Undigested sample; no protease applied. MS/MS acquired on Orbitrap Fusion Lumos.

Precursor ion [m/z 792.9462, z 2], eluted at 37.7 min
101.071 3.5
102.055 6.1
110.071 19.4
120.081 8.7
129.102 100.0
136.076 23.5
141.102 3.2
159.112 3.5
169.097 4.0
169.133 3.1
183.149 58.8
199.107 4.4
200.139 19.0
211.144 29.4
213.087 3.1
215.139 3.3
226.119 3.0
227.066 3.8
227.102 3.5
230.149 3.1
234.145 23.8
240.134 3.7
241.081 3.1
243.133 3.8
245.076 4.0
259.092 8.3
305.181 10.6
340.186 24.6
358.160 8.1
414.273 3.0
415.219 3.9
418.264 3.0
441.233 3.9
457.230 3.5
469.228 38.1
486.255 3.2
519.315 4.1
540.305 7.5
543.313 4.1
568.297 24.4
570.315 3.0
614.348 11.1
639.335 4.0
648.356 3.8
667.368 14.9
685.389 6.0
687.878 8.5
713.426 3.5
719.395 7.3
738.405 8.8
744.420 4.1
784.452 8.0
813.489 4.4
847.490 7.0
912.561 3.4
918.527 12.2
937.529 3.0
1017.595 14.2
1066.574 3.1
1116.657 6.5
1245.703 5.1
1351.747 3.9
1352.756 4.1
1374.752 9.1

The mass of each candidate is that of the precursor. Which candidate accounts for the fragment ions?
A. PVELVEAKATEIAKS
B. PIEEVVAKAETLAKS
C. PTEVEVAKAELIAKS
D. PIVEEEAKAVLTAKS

B, sequence PIEEVVAKAETLAKS. For the b and y ions, the match counts are 12 for A, 23 for B, 6 for C and 11 for D.

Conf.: confident
Peak labels: 234.145 -> y2, 305.181 -> y3, 418.264 -> y4, 519.315 -> y5, 648.356 -> y6, 719.395 -> y7, 847.490 -> y8, 918.527 -> y9, 1017.595 -> y10, 1116.657 -> y11, 1245.703 -> y12, 1374.752 -> y13, 687.878 -> y13 2+, 744.420 -> y14 2+, 211.144 -> b2, 340.186 -> b3, 469.228 -> b4, 568.297 -> b5, 667.368 -> b6, 738.405 -> b7, 937.529 -> b9, 1066.574 -> b10, 1351.747 -> b13, 614.348 -> y12-H2O 2+, 183.149 -> a2, 441.233 -> a4, 540.305 -> a5, 200.139 -> int AK, 215.139 -> int TL, 241.081 -> int EE-H2O, 243.133 -> int IE, 259.092 -> int EE, 358.160 -> int EEV, 414.273 -> int TLAK, 415.219 -> int AETL, 457.230 -> int EEVV, 102.055 -> immonium E, 1352.756 -> b13 isotope